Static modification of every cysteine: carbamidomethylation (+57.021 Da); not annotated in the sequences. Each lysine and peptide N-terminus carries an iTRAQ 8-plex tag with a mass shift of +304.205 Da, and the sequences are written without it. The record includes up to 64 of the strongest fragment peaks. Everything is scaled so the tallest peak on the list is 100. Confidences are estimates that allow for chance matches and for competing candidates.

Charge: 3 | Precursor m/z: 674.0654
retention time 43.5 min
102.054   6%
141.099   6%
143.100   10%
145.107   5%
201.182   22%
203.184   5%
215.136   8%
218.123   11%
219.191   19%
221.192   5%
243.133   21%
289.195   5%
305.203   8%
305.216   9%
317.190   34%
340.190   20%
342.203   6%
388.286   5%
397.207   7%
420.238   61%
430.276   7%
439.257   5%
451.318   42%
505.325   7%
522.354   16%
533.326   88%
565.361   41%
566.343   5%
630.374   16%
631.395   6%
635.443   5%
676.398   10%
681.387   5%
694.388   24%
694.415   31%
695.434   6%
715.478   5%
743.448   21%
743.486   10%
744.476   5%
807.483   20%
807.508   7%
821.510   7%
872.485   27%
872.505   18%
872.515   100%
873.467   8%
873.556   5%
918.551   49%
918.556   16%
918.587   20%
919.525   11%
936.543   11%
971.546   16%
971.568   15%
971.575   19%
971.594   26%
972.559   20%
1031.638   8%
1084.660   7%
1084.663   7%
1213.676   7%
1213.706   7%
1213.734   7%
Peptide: DIPIEVLELENK
Match confidence: firm
Monoisotopic mass: 2019.1713 Da | Precursor mass error: +1.5 ppm | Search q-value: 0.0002
Labelled peaks: 102.054 imm(E) | 340.190 internal PIE | 342.203 internal IEV | 420.238 b1 | 439.257 internal PIEV | 451.318 y1 | 505.325 a2 | 533.326 b2 | 565.361 y2 | 566.343 y7-NH3^2+ | 630.374 b3 | 676.398 y3-H2O | 681.387 internal PIEVLE | 694.415 y3 | 743.448 b4 | 807.483 y4 | 872.505 b5 | 936.543 y5 | 971.575 b6 | 1084.660 b7 | 1213.706 b8

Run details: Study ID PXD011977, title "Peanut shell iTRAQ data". Origin (species): Arachis hypogaea. The sample: run type: fraction series; material: shell; extract: high-pH reversed-phase peptide fraction; itraq channels: mixed treatment conditions. The peptides result from digestion with trypsin. Spectra were acquired on TripleTOF 5600.